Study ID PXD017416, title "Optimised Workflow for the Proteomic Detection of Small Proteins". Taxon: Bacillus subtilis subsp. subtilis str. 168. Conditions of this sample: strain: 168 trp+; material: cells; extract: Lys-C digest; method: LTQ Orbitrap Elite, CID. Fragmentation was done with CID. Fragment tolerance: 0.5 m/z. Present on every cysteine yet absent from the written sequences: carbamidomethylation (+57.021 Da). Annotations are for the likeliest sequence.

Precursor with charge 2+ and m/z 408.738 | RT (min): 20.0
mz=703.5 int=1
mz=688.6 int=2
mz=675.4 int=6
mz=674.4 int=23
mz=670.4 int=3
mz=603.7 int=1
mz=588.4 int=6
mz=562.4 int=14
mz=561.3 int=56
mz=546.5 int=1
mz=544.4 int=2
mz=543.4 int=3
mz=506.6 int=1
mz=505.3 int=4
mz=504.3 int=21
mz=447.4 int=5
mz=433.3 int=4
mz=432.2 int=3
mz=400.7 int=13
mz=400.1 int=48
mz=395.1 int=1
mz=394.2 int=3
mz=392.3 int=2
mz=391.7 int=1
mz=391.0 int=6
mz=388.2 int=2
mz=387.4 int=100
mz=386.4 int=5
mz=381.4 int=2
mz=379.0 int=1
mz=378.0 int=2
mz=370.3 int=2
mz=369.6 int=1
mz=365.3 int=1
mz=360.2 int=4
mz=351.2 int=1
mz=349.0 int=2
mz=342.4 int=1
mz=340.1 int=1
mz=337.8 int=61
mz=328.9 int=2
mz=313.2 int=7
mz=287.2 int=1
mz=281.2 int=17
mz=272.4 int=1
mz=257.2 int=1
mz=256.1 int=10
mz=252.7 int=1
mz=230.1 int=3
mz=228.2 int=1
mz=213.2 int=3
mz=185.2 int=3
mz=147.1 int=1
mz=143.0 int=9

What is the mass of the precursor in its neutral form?
The m/z less the proton mass (1.00728), all multiplied by 2, is 815.461 Da.

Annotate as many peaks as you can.
* 360.2 = y3 +GRK
* 447.4 = y4 +S
* 504.3 = y5 +G
* 561.3 = y6 +G
* 281.2 = y6 2+
* 674.4 = y7 +L
* 337.8 = y7 2+
* 143.0 = b1 +[Carbamyl]-V
* 256.1 = b2 +L
* 313.2 = b3 +G
* 370.3 = b4 +G
* 670.4 = b7 +SGR
* 543.4 = y6-H2O
* 400.1 = precursor-H2O 2+
* 505.3 = y5 M+1
* 562.4 = y6 M+1
* 675.4 = y7 M+1

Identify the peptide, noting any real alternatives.
  [Carbamyl]-VLGGSGRK: probable

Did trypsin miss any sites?
The enzyme failed to cut after R7, giving a count of 1.